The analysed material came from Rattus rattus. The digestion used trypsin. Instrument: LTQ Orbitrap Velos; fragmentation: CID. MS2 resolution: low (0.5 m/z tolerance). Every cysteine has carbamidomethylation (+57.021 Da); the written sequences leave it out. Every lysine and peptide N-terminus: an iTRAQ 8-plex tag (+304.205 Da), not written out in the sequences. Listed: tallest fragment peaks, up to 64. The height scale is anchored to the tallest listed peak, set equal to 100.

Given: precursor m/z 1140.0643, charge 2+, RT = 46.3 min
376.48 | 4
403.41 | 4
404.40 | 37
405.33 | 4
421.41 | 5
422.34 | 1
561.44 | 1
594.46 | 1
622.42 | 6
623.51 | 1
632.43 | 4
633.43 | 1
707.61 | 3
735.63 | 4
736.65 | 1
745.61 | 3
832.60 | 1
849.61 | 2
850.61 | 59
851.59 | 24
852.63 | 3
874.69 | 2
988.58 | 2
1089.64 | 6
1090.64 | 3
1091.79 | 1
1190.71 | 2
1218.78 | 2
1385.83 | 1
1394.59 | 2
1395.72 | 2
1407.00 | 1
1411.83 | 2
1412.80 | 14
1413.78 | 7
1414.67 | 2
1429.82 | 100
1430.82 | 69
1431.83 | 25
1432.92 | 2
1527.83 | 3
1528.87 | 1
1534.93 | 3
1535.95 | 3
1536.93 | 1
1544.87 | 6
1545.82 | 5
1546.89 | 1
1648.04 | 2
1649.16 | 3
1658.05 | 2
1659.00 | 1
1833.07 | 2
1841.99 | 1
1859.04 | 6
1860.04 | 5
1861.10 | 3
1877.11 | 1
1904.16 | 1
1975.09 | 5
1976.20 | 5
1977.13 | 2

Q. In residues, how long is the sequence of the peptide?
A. 17 residues.

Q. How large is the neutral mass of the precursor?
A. M = (m/z − 1.00728) × 2 = 2278.114 Da.

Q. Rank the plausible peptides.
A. VW(diox)LDPNETNEIANANSR
Match confidence: 0.90
Other candidates: n/a

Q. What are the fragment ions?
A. 404.40 b1, 405.33 b1 iso1, 561.44 y5, 594.46 a2, 622.42 b2, 623.51 b2 iso1, 632.43 y6, 633.43 y6 iso1, 707.61 a3, 735.63 b3, 736.65 b3 iso1, 745.61 y7, 832.60 b4-18, 850.61 b4, 851.59 b4 iso1, 988.58 y9, 1089.64 y10, 1090.64 y10 iso1, 1190.71 b7, 1218.78 y11, 1411.83 y13-18, 1412.80 y13-17, 1413.78 y13-17 iso1, 1429.82 y13, 1430.82 y13 iso1, 1527.83 y14-17, 1528.87 y14-17 iso1, 1534.93 b10, 1535.95 b10 iso1, 1544.87 y14, 1545.82 y14 iso1, 1648.04 b11, 1833.07 b13, 1859.04 y16-17, 1860.04 y16-17 iso1, 1904.16 b14